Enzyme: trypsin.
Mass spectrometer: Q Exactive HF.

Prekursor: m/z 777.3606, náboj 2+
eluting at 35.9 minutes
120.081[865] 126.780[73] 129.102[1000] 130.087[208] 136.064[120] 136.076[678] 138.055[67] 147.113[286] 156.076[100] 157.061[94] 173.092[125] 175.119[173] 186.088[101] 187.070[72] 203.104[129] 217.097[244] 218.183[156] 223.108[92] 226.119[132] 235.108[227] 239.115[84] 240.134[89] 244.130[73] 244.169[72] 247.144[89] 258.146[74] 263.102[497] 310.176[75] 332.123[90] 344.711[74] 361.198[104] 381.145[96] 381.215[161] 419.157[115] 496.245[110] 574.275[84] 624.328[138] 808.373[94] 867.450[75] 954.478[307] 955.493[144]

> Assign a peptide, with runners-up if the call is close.
FDSSYSSGVKDAYK (99%)

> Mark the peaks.
120.081 -> imm F; 129.102 -> y1-H2O+; 130.087 -> y1-NH3+; 136.076 -> imm Y; 147.113 -> y1+; 187.070 -> int DA; 235.108 -> a2+; 244.130 -> int KD; 263.102 -> b2+; 310.176 -> y2+; 332.123 -> b3-H2O+; 381.215 -> y3+; 419.157 -> b4-H2O+; 496.245 -> y4+; 624.328 -> y5+; 867.450 -> y8+; 954.478 -> y9+

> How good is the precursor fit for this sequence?
We calculate m/z 777.3596, so the error is +1.3 ppm.

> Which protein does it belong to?
Cell surface glycoprotein 1 (ALT_5444, A0AAN4TBB7, Aspergillus lentulus), residues 185 to 198 (not unique: other genes encoding it, 2).